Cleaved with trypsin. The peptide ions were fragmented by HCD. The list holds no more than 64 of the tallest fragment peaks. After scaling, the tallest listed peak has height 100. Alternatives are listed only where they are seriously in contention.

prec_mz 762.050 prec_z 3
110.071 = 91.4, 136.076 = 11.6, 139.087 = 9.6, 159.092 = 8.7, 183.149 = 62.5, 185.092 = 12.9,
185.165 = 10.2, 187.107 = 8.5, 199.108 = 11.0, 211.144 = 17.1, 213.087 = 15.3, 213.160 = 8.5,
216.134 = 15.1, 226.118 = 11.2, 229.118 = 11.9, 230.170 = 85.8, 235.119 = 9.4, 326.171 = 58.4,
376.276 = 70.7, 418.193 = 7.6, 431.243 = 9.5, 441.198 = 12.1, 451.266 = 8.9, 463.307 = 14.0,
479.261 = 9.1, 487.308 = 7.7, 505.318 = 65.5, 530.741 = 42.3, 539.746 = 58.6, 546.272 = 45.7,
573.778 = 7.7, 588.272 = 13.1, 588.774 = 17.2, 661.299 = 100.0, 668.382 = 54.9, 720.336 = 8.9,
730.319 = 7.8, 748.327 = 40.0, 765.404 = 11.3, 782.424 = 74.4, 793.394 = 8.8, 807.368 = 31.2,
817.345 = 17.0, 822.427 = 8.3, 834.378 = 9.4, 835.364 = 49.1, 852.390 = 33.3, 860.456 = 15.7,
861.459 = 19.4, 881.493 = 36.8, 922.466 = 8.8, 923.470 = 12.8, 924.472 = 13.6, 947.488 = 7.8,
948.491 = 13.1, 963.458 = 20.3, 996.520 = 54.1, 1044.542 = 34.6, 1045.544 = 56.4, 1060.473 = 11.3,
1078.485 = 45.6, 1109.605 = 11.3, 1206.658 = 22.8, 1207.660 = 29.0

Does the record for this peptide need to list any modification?
Yes. To report: a TMT 6/10/11-plex tag on K8 and a TMT 6/10/11-plex tag on K17.

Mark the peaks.
376.276	y(1)
505.318	y(2)
668.382	y(3)
782.424	y(4)
881.493	y(5)
996.520	y(6)
1109.605	y(7)
1206.658	y(8)
963.458	b(8)
1078.485	b(9)
539.746	b(9)^2+
588.272	b(10)^2+
487.308	y(2)-H2O
765.404	y(4)-NH3
1060.473	b(9)-H2O
530.741	b(9)-H2O^2+
326.171	int(DPI)
441.198	int(DPID)
136.076	imm Y
230.170	whole tag
588.774	b(10)^2+ isotope
1207.660	y(8) isotope

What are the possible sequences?
GGSDDSSK[TMT6plex]DPIDVNYEK[TMT6plex]
Reliability: 0.99
Lower-ranked matches: none in contention

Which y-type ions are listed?
y1, y2, y3, y4, y5, y6, y7 and y8.

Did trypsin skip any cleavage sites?
1, namely after K8.

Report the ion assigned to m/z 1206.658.
Peak m/z 1206.658 -> y(8): the last 8 residues (PIDVNYEK), charge 1+.

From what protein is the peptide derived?
Poly [ADP-ribose] polymerase 1 (PARP1, P09874), residues 780 to 796.